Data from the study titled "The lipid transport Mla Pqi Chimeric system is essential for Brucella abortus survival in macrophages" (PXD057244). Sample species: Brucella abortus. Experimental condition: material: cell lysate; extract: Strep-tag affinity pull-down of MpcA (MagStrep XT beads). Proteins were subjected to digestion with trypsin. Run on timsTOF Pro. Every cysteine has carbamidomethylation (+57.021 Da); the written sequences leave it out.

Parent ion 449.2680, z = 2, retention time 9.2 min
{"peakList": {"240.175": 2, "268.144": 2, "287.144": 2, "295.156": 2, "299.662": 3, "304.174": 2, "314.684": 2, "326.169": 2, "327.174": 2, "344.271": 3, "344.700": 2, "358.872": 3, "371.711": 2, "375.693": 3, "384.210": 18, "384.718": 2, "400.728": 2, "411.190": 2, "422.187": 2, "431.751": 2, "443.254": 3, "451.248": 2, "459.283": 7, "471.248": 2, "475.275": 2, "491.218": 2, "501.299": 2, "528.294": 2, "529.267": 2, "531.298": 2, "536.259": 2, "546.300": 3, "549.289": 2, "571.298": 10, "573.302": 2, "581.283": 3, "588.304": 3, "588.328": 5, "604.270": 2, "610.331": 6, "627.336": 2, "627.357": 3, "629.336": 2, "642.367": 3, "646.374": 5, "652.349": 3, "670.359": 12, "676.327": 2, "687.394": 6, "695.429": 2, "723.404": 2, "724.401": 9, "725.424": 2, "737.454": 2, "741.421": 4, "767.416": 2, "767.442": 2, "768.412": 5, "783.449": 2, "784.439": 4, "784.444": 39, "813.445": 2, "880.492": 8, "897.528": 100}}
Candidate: LPVEQRR
Est. probability: 95%
Modified residues: none
Formula: C38H68N14O11
Calculated monoisotopic mass: 896.5192 Da
Share of listed intensity explained: 61%
Bond coverage: 5 of 6
Organism: Brucella abortus
Observed mass: 896.521 Da
Fragment annotation: 897.53 prec | 784.44 y6 | 384.21 y6-NH3^2+ | 670.36 y5-NH3 | 571.30 y4-NH3 | 459.28 y3 | 610.33 internal PVEQR | 687.39 y5 | 588.33 y4 | 723.40 b6 | 767.42 y6-NH3 | 695.43 a6